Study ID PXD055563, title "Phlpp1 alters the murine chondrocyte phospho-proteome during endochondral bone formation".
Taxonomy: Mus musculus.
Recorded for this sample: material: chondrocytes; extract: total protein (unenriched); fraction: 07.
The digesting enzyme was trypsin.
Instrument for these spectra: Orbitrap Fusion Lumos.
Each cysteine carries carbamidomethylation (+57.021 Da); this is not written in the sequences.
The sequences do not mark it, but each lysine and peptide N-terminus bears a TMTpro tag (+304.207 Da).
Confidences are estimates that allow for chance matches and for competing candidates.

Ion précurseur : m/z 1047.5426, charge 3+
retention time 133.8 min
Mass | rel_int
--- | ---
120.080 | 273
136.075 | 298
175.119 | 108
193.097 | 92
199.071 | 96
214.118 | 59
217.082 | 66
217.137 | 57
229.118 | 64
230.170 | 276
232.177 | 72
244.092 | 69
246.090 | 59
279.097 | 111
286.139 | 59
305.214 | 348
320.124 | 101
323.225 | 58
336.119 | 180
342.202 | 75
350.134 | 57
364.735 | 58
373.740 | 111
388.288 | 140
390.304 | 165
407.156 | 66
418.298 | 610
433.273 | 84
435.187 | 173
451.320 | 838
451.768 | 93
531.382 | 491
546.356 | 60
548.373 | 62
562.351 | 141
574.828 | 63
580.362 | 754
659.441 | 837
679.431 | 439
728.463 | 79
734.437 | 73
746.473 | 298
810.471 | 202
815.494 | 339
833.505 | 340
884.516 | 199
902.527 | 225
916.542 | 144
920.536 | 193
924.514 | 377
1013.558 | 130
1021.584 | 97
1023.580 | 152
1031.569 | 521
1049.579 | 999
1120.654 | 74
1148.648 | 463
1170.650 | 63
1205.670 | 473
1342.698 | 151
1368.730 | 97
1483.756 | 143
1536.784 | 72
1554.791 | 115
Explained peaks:
  451.32 y_1
  580.36 y_2
  679.43 y_3
  810.47 y_4
  924.51 y_5
  1023.58 y_6
  1170.65 y_7
  1342.70 y_9
  418.30 b_1
  531.38 b_2
  659.44 b_3
  746.47 b_4
  833.51 b_5
  920.54 b_6
  1049.58 b_7
  1148.65 b_8
  1205.67 b_9
  1368.73 b_10
  1483.76 b_11
  1554.79 b_12
  562.35 y_2-H2O
  728.46 b_4-H2O
  815.49 b_5-H2O
  902.53 b_6-H2O
  1031.57 b_7-H2O
  1536.78 b_12-H2O
  390.30 a_1
  1021.58 a_7
  1120.65 a_8
  199.07 int SE-H2O
  214.12 int VN
  217.08 int SE
  229.12 int EV
  246.09 int NM
  279.10 int YD
  286.14 int EVG
  320.12 int GDF
  336.12 int GYD
  350.13 int YDA
  407.16 int GYDA
  435.19 int VGYD
  120.08 F immonium
  136.08 Y immonium
  305.21 cleaved tag
Peptide matches:
1) ILQSSSEVGYDAMLGDFVNMVEK - high
Modifications: only the fixed ones; Chemical formula: C126[13C]14H224N28[15N]4O44S2; Monoisotopic mass: 3139.6067 Da; Share of listed intensity explained: 85%; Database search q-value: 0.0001; Order not shown by the fragments: M13-L14, G15-D16